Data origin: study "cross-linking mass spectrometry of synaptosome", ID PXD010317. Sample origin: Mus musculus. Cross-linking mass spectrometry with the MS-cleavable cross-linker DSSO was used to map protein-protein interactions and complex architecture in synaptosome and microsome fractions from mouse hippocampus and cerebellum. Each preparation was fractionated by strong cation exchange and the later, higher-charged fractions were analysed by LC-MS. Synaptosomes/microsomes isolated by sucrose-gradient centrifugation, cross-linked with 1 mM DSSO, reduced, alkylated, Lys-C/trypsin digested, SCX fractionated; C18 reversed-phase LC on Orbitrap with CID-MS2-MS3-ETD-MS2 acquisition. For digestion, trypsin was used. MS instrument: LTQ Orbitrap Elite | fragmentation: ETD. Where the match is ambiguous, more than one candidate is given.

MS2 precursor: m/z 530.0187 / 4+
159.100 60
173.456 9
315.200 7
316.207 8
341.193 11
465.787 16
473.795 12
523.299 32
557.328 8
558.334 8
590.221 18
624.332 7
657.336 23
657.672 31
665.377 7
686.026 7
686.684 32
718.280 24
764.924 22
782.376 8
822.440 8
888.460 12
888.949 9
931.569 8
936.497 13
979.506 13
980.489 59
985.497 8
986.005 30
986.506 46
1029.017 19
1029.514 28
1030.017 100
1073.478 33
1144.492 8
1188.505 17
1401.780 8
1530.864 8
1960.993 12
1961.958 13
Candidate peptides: {"MDPNDQAQRDIIFELRR": "99%"}
Mods: none
Formula: C89H145N29O29S
Theoretical neutral mass: 2116.0484 Da
Cleavages seen: 10 of 16
Measured neutral mass: 2116.046 Da
Residues the ladder does not order: D2-N4, Q8-R9, I11-F13, E14-L15
Peak annotations:
z1: 159.100
z2: 315.200
z2+H: 316.207
z7++: 465.787
z8++: 523.299
z4: 557.328
z4+H: 558.334
c5: 590.221
z16+++: 657.336
z16+++ M+1: 657.672
z10++: 665.377
c6: 718.280
z12++: 764.924
z13++: 822.440
z7+H: 931.569
c16++: 980.489
z16++: 985.497
c9: 1073.478
c10: 1188.505